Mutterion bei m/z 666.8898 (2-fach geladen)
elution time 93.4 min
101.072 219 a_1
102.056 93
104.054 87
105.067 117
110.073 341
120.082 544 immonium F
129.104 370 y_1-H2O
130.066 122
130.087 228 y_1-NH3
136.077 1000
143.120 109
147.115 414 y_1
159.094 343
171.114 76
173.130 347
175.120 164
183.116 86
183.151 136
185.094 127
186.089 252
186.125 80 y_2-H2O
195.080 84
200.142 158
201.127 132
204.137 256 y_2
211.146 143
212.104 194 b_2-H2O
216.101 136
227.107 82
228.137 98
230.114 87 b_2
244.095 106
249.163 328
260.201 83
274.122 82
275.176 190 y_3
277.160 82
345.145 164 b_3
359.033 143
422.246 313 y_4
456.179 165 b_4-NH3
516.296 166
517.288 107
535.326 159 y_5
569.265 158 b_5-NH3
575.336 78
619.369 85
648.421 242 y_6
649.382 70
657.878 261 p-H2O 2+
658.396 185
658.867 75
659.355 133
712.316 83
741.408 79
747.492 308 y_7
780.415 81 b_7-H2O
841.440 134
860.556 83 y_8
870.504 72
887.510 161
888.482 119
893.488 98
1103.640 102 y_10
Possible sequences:
  QTDQLVLIFAGK (confidence 0.99)
Elemental formula: C61H101N15O18 | Calculated mass: 1331.7449 Da | Precursor mass error: +15.1 ppm | Intensity explained: 41% | Cleavages seen: 10 of 11 | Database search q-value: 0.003 | Source protein: Ubiquilin-2 (UBQLN2, Q9UHD9) | Order taken from the database: Q1-T2

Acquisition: Organism(s): Homo sapiens. Experimental condition: strain: HK-2; material: cells. The proteins were cleaved with trypsin. Measured on Q Exactive (HCD).